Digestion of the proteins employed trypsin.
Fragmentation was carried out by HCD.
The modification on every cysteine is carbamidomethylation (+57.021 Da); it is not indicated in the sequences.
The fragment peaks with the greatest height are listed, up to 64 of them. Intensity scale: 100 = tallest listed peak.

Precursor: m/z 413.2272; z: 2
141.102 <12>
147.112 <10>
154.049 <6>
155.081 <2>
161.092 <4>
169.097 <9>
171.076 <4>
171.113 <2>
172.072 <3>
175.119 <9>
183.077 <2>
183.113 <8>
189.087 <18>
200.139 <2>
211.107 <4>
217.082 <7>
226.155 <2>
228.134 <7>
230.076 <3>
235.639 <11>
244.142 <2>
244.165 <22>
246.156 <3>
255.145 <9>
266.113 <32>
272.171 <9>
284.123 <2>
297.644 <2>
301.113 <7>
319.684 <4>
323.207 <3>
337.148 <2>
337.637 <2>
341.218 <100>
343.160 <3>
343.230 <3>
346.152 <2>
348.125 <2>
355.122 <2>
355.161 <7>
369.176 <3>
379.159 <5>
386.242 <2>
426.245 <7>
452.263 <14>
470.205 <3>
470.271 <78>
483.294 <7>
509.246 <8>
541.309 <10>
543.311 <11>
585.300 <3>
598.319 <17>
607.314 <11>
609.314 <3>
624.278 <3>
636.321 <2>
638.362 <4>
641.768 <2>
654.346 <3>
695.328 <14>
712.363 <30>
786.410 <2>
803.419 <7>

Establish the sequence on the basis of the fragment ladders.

The precursor's neutral mass is 824.440 Da, given m/z 413.2272 and charge 2+.

y ladder (C-terminus first), start = water + proton (19.018):
y1 147.112: +128.094 = K
y2 244.165: +97.053 = P
y3 341.218: +97.053 = P
y5 483.294: +142.076 = tentatively A + A
y6 598.319: +115.025 = D
y7 712.363: +114.044 = N
MH+ minus the last y ion: 113.08 = L/I

b ladder (N-terminus first), start = proton (1.007):
b2 228.134: +227.127 = perhaps A + R, or L/I + N, or Q + V (order unknown)
b3 343.160: +115.026 = D

Putting the steps together: LND[142.076 Da]PPK. This is not a full sequence. Read L as L or I.

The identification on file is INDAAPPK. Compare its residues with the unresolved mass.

142.076 = AA (calculated 142.074)
Total: 824.439 Da calculated, 824.440 Da from the precursor.

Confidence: 99%
Peaks accounted for:
  147.11 y1
  200.14 a2
  211.11 b2-NH3
  226.16 y2-H2O
  228.13 b2
  244.17 y2
  301.11 int NDA
  323.21 y3-H2O
  341.22 y3
  343.16 b3
  355.16 int DAAP
  483.29 y5
  598.32 y6
  695.33 y7-NH3
  712.36 y7